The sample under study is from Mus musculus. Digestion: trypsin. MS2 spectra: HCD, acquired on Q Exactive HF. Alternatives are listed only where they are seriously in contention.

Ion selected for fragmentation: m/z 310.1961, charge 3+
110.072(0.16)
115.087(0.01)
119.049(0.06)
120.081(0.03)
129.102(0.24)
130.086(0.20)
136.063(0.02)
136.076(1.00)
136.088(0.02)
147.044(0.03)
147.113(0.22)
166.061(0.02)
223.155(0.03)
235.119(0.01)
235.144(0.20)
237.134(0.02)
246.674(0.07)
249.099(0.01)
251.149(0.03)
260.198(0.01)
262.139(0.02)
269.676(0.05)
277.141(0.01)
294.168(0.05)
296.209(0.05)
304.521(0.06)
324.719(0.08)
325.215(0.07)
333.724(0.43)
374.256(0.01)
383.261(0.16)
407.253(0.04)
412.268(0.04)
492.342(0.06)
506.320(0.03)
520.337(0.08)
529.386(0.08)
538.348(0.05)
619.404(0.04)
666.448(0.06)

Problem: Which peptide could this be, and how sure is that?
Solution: YVHRLIK (99%)

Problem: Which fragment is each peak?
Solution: 110.072: immonium H | 129.102: y1-H2O | 130.086: y1-NH3 | 136.076: immonium Y | 147.113: y1 | 235.144: a2 | 237.134: VH internal | 260.198: y2 | 294.168: HR internal | 304.521: prec-NH3^3 | 325.215: y5-NH3^2 | 333.724: y5^2 | 383.261: y6^2 | 407.253: HRL internal | 506.320: VHRL internal | 520.337: HRLI internal | 529.386: y4 | 666.448: y5

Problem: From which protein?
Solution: Succinyl-CoA:3-ketoacid coenzyme A transferase 1, mitochondrial (Oxct1, Q9D0K2), residues 265 to 271.

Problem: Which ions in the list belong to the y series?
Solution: y1, y2, y4, y5 and y6.